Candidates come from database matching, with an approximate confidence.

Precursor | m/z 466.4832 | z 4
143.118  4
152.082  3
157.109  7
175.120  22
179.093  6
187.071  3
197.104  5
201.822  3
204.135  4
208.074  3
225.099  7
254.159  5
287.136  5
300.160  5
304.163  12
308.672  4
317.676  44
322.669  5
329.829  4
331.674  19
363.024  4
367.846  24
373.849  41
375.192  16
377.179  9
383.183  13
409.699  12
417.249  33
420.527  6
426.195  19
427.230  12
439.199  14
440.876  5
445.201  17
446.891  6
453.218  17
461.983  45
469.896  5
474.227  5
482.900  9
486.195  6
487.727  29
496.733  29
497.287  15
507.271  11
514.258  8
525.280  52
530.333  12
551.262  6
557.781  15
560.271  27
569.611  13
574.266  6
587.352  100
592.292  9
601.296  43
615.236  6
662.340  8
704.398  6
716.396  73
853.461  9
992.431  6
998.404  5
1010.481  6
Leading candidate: RPPSSHSSSSHEGLIER
Reliability: 0.50
Close rivals: RPPSSHSSSSHEGLLER (0.50)
The I/L forms fit the peaks equally well.
Precursor neutral mass: 1861.904 Da
Identified fragments, taking the likeliest candidate: 587.352 [y5], 716.396 [y6], 525.280 [b5], 461.983 [precursor-H2O(4+)], 601.296 [y11(2+)], 417.249 [y3], 496.733 [b10-H2O(2+)], 175.120 [y1], 426.195 [b12(3+)], 331.674 [b6(2+)], 453.218 [b9-H2O(2+)], 445.201 [b13(3+)], 375.192 [b7(2+)], 557.781 [y10(2+)], 497.287 [a5], 383.183 [b11(3+)], 569.611 [y16(3+)], 427.230 [y7(2+)], 304.163 [y2], 409.699 [b8-H2O(2+)], 530.333 [y4], 507.271 [b5-H2O], 482.900 [b14(3+)], 592.292 [y11-H2O(2+)], 853.461 [y7], 662.340 [b6], 514.258 [y9(2+)], 157.109 [y1-H2O], 225.099 [SH internal], 574.266 [b11(2+)], 1010.481 [b10], 446.891 [y12(3+)], 197.104 [SH-CO internal], 254.159 [b2], 322.669 [b6-H2O(2+)], 287.136 [y2-NH3], 187.071 [EG internal]

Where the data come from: The sample under study is from Arabidopsis thaliana. Recorded for this sample: strain: PSB-D; material: cell suspension culture. Proteolytic enzyme: trypsin. The peptides were measured on Q Exactive.